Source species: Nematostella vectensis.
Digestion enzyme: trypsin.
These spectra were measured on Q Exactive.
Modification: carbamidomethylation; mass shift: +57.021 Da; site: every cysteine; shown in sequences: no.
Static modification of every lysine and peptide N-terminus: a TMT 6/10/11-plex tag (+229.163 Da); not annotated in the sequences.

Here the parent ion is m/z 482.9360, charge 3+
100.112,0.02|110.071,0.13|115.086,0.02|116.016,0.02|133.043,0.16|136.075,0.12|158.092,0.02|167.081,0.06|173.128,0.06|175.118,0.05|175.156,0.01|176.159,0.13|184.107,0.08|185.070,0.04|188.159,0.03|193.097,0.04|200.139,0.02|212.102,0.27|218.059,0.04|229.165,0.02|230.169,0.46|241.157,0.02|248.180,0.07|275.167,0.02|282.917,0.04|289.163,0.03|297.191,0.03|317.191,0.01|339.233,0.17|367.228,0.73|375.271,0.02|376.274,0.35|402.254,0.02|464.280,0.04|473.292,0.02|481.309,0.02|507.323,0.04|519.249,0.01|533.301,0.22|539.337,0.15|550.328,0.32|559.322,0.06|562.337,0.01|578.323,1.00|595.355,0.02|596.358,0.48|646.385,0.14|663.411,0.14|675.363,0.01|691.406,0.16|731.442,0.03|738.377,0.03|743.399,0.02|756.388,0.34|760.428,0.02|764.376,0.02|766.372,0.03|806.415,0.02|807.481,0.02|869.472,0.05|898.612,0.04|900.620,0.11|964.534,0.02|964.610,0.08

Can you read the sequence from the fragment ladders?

For precursor m/z 482.9360 and charge 3+: neutral mass 1445.786 Da.

y series, read from the C-terminus, starting from water plus a proton (19.018):
y1 376.274: +357.256 = K(+229.16)
y2 539.337: +163.063 = Y
y3 596.358: +57.021 = G
y4 756.388: +160.030 = C(+57.02)
y5 869.472: +113.084 = L/I
Mass difference, last y ion to MH+: 577.32 = a gap (residues unknown)

b ladder (N-terminus first), start = proton (1.007):
b1 367.228: +366.221 = H with the terminal +229.16
b2 464.280: +97.052 = P
b3 578.323: +114.043 = N
b4 691.406: +113.083 = L/I

matched_peptide = HPNICGYK; calculated_mass = 1445.785 Da. Note that the steps do not separate L from I.

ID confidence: 99%
Fragment matches:
imm H 110.071
imm C(cam) 133.043
imm Y 136.075
int(PN-CO) 184.107
int(PN) 212.102
int(CG) 218.059
tag ion 230.169
a1 339.233
b1 367.228
y1 376.274
b2 464.280
y2 539.337
a3 550.328
b3 578.323
y3 596.358
a4 663.411
b4 691.406
y4-H2O 738.377
y4 756.388
y5 869.472